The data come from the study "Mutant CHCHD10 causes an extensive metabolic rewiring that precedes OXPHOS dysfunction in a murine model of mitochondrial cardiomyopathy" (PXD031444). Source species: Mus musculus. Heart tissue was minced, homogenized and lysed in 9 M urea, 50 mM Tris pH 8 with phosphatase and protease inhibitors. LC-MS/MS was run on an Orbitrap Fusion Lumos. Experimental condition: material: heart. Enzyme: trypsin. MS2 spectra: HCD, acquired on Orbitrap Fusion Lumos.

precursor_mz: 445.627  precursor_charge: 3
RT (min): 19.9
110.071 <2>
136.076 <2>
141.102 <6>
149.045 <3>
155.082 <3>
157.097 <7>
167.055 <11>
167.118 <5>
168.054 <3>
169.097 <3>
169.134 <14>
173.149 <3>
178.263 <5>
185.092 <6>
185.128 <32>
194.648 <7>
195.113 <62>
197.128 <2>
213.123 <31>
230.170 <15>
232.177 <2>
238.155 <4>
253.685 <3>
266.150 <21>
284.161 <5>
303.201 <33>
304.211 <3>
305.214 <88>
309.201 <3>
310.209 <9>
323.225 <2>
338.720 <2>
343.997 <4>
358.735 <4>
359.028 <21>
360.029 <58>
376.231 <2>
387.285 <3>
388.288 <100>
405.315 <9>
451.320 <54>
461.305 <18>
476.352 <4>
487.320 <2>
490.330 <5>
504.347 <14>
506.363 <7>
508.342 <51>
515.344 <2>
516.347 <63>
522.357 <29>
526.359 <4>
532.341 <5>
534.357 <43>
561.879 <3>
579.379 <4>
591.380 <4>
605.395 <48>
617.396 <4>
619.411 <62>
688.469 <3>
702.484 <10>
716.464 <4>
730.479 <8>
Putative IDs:
- K(+304.21)TPVPGK(+304.21) 40%
Fragment annotation: 303.201 = y3^2+, 305.214 = cleaved tag, 405.315 = a1, 451.320 = y1, 490.330 = y2-18, 506.363 = a2, 508.342 = y2, 516.347 = b2-18, 534.357 = b2, 605.395 = y3, 702.484 = a4, 730.479 = b4